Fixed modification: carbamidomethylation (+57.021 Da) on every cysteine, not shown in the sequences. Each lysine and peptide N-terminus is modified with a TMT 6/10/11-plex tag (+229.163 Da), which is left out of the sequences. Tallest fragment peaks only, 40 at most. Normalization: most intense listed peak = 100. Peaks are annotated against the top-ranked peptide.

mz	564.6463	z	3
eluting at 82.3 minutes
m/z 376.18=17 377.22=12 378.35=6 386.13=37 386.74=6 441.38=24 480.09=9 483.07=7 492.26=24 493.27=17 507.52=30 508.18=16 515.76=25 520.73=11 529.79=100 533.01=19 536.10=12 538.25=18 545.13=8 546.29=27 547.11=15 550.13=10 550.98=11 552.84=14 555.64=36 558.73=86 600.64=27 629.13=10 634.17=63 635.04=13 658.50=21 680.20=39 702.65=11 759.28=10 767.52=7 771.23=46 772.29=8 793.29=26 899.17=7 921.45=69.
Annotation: 386.13 [y7++], 492.26 [y4], 520.73 [b7-H2O++], 529.79 [b7++], 533.01 [b3], 545.13 [y5-H2O], 558.73 [prec-H2O+++], 600.64 [b9++], 629.13 [b10++], 634.17 [y6], 635.04 [y6 M+1], 680.20 [b4], 702.65 [b11++], 759.28 [b12++], 771.23 [y7], 772.29 [y7 M+1], 793.29 [b5], 899.17 [y8], 921.45 [b6]
Sequence: MATFLQHAAGFLR
Confidence: 99%
Alternatives: none
PTMs: only the fixed ones; Error: -0.6 ppm; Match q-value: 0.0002; Protein: S phase cyclin A-associated protein in the ER (Scaper, F8VQ70); Protein's organism: Mus musculus; Stretches of unproven order: M1-T3

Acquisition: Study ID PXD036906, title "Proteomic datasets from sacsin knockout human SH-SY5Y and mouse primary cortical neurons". organism=Mus musculus. Protein cleavage by trypsin. The spectra were recorded with CID fragmentation. Fragments were measured at unit resolution, so match them within 0.5 m/z.